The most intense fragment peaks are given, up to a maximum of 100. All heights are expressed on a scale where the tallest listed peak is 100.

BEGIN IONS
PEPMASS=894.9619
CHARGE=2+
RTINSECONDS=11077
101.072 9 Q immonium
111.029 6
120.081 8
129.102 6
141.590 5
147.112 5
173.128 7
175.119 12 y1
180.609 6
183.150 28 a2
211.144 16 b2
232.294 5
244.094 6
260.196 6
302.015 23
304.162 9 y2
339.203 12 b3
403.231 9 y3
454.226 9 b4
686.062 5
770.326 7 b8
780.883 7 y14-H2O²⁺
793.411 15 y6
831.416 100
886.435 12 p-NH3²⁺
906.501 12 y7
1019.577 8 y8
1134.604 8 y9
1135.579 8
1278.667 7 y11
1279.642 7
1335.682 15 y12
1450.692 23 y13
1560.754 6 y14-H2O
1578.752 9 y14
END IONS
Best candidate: PLQDGGSDIINYIVER (very strong, 99%)
Modified residues: none; Monoisotopic mass: 1787.9054 Da; Error: +2.2 ppm; Cleavages seen: 11 of 15; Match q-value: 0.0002; From protein: Titin (TTN, Q8WZ42); Precursor neutral mass: 1787.909 Da

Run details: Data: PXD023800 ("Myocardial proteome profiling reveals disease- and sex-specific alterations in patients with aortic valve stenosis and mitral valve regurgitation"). Material from Homo sapiens was analysed. Sample details: run type: pooled QC; method: Q Exactive HF-X, label-free data-dependent acquisition, unfractionated. Enzymatic digestion was performed using trypsin. Fragmentation used: HCD.